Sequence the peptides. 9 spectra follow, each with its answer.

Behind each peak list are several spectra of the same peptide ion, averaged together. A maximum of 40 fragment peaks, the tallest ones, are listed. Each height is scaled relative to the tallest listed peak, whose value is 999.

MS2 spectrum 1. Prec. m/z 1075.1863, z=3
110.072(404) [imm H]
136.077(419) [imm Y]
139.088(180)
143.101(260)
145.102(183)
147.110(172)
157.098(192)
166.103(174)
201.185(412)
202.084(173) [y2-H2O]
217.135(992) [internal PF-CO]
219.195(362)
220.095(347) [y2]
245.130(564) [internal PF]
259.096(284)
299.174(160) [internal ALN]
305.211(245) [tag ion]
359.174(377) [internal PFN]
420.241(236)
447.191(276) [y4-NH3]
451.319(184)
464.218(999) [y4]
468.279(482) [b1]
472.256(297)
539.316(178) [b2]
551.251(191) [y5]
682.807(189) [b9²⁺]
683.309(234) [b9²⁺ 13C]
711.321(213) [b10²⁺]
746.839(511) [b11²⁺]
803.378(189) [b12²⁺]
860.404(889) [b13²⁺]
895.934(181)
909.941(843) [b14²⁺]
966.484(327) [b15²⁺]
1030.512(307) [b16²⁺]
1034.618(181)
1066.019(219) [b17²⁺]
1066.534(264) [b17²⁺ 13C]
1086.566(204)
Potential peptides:
* [iTRAQ8plex]-YATDDNNHEGALNVIQAVLDNTSPFNS (0.99)
Modifications: an iTRAQ 8-plex tag on the N-terminus | Molecular formula: C131[13C]7H211N38[15N]O50 | Cleavages seen: 14 of 26 | Source protein: Sugar phosphatase YbiV (ybiV, P75792) | Location: 245-271 | Order not shown by the fragments: T3-E9, V18-T22, P24-F25, N26-S27

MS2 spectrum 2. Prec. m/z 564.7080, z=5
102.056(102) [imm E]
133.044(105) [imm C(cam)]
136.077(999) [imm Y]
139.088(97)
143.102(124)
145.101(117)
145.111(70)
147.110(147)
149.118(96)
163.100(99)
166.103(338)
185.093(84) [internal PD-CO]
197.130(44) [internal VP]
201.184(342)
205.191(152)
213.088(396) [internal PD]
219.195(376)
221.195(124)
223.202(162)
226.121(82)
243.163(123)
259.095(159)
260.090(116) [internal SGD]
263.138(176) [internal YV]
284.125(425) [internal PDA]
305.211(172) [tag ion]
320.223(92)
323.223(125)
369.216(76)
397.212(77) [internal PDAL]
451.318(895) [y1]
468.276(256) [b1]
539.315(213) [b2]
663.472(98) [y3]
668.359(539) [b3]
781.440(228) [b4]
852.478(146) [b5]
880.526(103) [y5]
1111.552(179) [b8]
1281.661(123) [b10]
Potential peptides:
* [iTRAQ8plex]-YAEIASGDLGYVPDALGC[Carbamidomethyl]VLK[iTRAQ8plex] (0.99)
Modifications: an iTRAQ 8-plex tag on the N-terminus, carbamidomethylation on C18 and an iTRAQ 8-plex tag on K21 | Molecular formula: C113[13C]14H203N29[15N]2O38S | Cleavages seen: 10 of 20 | Source protein: UPF0253 protein YaeP (yaeP, P0A8K5) | Location: 12-32 | Order not shown by the fragments: S6-D8, L9-G10, Y11-L16, G17-C18, V19-L20

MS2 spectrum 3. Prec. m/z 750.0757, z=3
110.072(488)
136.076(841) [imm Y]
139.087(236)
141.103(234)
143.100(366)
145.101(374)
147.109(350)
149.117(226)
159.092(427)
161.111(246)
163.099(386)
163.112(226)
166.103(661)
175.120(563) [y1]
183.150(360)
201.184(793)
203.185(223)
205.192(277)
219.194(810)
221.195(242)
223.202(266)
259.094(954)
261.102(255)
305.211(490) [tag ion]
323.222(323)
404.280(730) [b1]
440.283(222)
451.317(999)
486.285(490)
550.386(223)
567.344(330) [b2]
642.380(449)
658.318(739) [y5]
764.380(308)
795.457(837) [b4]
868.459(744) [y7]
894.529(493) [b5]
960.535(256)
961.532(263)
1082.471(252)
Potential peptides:
* [iTRAQ8plex]-VYIDVINTGTPIPQEER (0.90)
Modifications: an iTRAQ 8-plex tag on the N-terminus | Molecular formula: C93[13C]7H162N25[15N]O32 | Cleavages seen: 7 of 16 | Source protein: Sensor histidine kinase GlrK (glrK, P52101) | Location: 397-413 | Order not shown by the fragments: I3-D4, I6-T10, P11-I12, P13-E16

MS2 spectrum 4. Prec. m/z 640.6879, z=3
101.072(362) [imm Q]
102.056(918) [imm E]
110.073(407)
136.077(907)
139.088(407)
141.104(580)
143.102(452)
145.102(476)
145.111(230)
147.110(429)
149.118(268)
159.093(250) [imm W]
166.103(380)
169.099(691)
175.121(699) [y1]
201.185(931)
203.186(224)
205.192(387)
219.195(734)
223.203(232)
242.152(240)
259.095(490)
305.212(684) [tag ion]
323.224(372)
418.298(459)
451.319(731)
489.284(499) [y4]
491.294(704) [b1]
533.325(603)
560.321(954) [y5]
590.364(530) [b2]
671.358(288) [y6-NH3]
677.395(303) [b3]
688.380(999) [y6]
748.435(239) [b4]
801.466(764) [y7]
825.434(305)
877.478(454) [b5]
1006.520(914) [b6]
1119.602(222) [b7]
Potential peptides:
* [iTRAQ8plex]-WVSAEEILQASNLR (0.99)
Modifications: an iTRAQ 8-plex tag on the N-terminus | Molecular formula: C78[13C]7H138N23[15N]O26 | Cleavages seen: 11 of 13 | Source protein: Phosphatase NudJ (nudJ, P0AEI6) | Location: 106-119 | Order not shown by the fragments: S11-L13

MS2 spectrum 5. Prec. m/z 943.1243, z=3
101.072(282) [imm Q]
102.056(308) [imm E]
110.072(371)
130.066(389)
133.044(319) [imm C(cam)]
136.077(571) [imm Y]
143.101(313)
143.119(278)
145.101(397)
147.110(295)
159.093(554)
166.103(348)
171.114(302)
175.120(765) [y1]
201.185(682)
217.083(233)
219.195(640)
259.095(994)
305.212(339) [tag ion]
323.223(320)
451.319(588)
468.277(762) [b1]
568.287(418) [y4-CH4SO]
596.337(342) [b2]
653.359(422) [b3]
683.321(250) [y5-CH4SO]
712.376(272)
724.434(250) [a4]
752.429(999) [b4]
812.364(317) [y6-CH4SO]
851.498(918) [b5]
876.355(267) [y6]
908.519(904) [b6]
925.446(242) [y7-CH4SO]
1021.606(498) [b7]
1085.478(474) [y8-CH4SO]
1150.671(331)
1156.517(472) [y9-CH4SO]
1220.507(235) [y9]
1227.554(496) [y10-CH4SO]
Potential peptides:
* [iTRAQ8plex]-YQGVVGLEGDTLAAC[Carbamidomethyl]LEDYFM[Oxidation]R (0.99)
Modifications: an iTRAQ 8-plex tag on the N-terminus, carbamidomethylation on C15 and oxidation on M21 | Molecular formula: C117[13C]7H191N30[15N]O40S2 | Cleavages seen: 10 of 21 | Source protein: 33 kDa chaperonin (hslO, P0A6Y5) | Location: 125-146 | Order not shown by the fragments: E8-A13, A14-L16, E17-M21

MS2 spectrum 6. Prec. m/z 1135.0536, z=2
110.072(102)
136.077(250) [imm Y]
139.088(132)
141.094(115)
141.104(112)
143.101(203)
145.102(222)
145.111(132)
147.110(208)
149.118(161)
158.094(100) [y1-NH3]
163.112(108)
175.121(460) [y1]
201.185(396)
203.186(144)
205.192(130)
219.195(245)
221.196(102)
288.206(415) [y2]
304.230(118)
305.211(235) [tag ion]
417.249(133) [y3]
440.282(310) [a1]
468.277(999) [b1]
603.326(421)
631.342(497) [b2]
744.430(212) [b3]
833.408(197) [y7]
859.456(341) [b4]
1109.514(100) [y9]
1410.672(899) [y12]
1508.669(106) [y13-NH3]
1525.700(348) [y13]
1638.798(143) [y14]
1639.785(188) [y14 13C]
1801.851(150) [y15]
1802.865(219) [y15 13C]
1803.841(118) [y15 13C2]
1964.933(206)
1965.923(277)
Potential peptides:
* [iTRAQ8plex]-YYLN[Deamidated]GMLFETEGEELR (0.99)
Modifications: an iTRAQ 8-plex tag on the N-terminus and deamidation on N4 | Molecular formula: C95[13C]7H153N22[15N]O33S | Cleavages seen: 9 of 15 | Source protein: Beta sliding clamp (dnaN, P0A988) | Location: 153-168 | Order not shown by the fragments: G5-L7, F8-E9, T10-E13

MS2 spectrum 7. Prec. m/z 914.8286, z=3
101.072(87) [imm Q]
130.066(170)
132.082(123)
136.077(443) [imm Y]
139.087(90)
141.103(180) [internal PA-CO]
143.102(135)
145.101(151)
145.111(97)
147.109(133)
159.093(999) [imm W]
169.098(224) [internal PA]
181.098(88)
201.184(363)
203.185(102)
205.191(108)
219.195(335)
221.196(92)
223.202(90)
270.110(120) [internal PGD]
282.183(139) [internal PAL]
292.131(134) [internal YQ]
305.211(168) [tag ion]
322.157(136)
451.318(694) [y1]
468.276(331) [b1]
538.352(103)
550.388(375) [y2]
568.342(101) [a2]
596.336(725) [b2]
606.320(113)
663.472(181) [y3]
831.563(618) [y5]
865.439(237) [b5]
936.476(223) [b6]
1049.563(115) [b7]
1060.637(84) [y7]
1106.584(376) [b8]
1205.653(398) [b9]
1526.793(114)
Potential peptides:
* [iTRAQ8plex]-YQPGDALGVWYQNDPALVK[iTRAQ8plex] (0.99)
Modifications: an iTRAQ 8-plex tag on the N-terminus and an iTRAQ 8-plex tag on K19 | Molecular formula: C113[13C]14H192N30[15N]2O35 | Cleavages seen: 12 of 18 | Source protein: Sulfite reductase [NADPH] flavoprotein alpha-component (cysJ, P38038) | Location: 270-288 | Order not shown by the fragments: P3-D5, W10-Q12, N13-D14, P15-A16

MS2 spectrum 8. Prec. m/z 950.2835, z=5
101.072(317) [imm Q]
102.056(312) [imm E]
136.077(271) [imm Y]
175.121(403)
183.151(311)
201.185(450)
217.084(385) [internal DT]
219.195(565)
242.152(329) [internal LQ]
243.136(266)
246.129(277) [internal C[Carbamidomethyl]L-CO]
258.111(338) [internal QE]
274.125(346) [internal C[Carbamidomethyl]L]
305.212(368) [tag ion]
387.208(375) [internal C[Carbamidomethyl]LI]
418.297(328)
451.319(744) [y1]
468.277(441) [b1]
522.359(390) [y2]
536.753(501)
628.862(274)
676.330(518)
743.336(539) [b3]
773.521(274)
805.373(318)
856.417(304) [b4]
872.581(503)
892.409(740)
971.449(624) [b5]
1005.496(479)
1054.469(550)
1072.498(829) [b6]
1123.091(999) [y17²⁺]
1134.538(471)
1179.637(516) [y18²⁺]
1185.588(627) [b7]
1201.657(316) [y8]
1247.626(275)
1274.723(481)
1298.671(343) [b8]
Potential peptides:
* [iTRAQ8plex]-YC[Carbamidomethyl]DLDTLLQESDFVC[Carbamidomethyl]LILPLTDETHHLFGAEQFAK[iTRAQ8plex] (0.90)
Modifications: an iTRAQ 8-plex tag on the N-terminus, carbamidomethylation on C2, carbamidomethylation on C15 and an iTRAQ 8-plex tag on K35 | Molecular formula: C200[13C]14H328N50[15N]2O65S2 | Cleavages seen: 12 of 34 | Source protein: Glyoxylate/hydroxypyruvate reductase B (ghrB, P37666) | Location: 191-225 | Order not shown by the fragments: C2-D3, Q9-I17, P19-L27, F28-F33

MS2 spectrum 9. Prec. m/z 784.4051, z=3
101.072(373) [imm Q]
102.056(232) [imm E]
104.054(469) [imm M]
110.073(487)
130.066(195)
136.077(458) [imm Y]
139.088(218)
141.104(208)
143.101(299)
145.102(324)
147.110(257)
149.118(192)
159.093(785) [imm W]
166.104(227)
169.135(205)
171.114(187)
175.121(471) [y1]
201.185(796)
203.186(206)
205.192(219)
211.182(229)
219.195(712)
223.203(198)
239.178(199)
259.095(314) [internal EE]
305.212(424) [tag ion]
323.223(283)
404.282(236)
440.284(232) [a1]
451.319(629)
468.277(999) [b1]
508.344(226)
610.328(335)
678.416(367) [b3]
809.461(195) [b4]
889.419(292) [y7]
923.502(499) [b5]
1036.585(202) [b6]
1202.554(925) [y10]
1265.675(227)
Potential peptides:
* [iTRAQ8plex]-YPLMNLIPTDWQEEAAR (0.99)
Modifications: an iTRAQ 8-plex tag on the N-terminus | Molecular formula: C99[13C]7H163N26[15N]O31S | Cleavages seen: 8 of 16 | Source protein: Cellulose synthase operon protein C (bcsC, P37650) | Location: 1067-1083 | Order not shown by the fragments: P2-L3, P8-D10, W11-A16

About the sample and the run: The sample was sourced from Escherichia coli. Fragment ions were generated by HCD.